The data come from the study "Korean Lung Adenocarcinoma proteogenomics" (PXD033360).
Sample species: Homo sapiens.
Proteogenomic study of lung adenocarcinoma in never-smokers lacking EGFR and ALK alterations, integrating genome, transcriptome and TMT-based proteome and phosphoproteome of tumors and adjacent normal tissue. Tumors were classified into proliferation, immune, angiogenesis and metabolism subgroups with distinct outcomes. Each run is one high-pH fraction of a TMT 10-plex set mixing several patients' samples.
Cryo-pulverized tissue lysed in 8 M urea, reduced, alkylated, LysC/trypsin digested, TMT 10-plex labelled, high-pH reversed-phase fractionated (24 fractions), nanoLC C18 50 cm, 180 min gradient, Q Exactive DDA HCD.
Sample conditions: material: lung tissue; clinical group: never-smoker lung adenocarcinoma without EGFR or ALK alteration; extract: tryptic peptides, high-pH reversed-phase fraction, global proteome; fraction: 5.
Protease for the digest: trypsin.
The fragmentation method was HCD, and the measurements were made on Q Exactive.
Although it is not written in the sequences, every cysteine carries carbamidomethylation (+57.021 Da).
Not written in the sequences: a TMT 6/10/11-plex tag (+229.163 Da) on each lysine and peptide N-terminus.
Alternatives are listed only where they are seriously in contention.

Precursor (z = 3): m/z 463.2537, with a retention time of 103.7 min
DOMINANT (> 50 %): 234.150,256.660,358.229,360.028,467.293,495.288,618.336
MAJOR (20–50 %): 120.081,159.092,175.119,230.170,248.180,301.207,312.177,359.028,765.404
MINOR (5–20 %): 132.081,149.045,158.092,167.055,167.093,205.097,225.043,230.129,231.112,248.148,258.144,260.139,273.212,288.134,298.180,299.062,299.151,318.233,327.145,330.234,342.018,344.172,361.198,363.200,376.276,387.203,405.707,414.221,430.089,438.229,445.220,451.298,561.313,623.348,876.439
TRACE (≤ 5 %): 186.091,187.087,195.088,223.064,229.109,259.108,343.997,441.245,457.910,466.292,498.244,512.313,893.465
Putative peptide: AGHQFGVTWR
Confidence in the match: very high
PTMs: only the fixed ones | Elemental formula: C61[13C]4H95N18[15N]O15 | Precursor mass error: +2.4 ppm | Bond coverage: 8 of 9 | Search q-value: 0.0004 | Organism: Homo sapiens | Observed mass: 1386.739 Da | Order not fixed by the main ion series: V7-T8
Fragment matches: {"b_2": 358.229, "b_3": 495.288, "a_3": 467.293, "y_5": 618.336, "y_1": 175.119, "b_1": 301.207, "intact tag": 230.170, "y_6": 765.404, "b_4++": 312.177, "imm F": 120.081, "imm W": 159.092, "b_3++": 248.148, "y_2-NH3": 344.172, "int. TW-CO": 260.139, "a_2": 330.234, "int. TW": 288.134, "a_1": 273.212, "y_2": 361.198, "y_7-NH3": 876.439, "y_1-NH3": 158.092, "b_6++": 414.221, "y_3-NH3": 445.220, "y_4": 561.313, "y_7-H2O++": 438.229, "int. VTW": 387.203, "int. GH-CO": 167.093, "b_6-NH3++": 405.707, "b_4": 623.348, "int. FG": 205.097, "int. GVT": 258.144, "y_7": 893.465, "int. GH": 195.088}